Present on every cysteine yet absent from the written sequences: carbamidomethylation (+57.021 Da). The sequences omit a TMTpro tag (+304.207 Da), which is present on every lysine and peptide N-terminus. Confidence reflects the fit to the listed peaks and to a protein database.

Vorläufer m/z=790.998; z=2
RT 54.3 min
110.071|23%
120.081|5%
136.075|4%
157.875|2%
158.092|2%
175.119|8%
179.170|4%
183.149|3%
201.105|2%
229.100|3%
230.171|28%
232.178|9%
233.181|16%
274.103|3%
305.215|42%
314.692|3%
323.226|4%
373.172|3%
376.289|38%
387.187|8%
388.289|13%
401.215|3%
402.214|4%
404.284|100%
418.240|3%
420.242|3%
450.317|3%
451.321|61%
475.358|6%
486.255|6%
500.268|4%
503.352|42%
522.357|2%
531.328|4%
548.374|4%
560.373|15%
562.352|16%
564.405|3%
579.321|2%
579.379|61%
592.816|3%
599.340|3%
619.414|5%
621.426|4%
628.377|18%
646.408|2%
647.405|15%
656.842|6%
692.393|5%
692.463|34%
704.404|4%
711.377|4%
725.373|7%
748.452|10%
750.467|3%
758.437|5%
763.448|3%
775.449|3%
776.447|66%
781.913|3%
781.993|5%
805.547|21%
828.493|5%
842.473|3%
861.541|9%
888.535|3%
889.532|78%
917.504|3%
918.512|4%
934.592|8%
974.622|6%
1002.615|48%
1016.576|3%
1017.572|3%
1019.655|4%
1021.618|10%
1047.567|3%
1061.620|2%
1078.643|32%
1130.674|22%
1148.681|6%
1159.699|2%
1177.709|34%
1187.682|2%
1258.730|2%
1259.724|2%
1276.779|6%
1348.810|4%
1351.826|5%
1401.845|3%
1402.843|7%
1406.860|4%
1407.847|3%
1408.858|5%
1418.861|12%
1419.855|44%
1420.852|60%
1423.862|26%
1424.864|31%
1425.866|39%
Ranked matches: {"VVGSELIQK": 0.99}
PTMs: only the fixed ones
Explained intensity: 60%
Bonds covered: 8 of 8
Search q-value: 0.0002
Taxon: Homo sapiens
Neutral mass: 1579.981 Da
Order taken from the database: none
Peaks accounted for:
| m/z | ion |
|---|---|
| 404.284 | b1 |
| 889.532 | b6 |
| 776.447 | b5 |
| 451.321 | y1 |
| 579.379 | y2 |
| 1002.615 | b7 |
| 503.352 | b2 |
| 305.215 | tag ion |
| 376.289 | a1 |
| 692.463 | y3 |
| 1177.709 | y8 |
| 1078.643 | y7 |
| 1130.674 | b8 |
| 805.547 | y4 |
| 562.352 | y2-NH3 |
| 647.405 | b4 |
| 560.373 | b3 |
| 748.452 | a5 |
| 1021.618 | y6 |
| 861.541 | a6 |
| 934.592 | y5 |
| 387.187 | internal GSEL |
| 475.358 | a2 |
| 974.622 | a7 |
| 781.993 | precursor-H2O(2+) |
| 758.437 | b5-H2O |
| 619.414 | a4 |
| 373.172 | internal VGSE |
| 274.103 | internal GSE |
| 1061.620 | y7-NH3 |
| 1159.699 | y8-H2O |

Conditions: Organism(s): Homo sapiens. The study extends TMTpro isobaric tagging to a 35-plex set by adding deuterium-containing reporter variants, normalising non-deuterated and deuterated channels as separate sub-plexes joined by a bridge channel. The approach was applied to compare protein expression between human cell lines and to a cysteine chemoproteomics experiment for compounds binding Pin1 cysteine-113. The sample: material: cells. The proteins had been digested by trypsin. Fragmentation = HCD.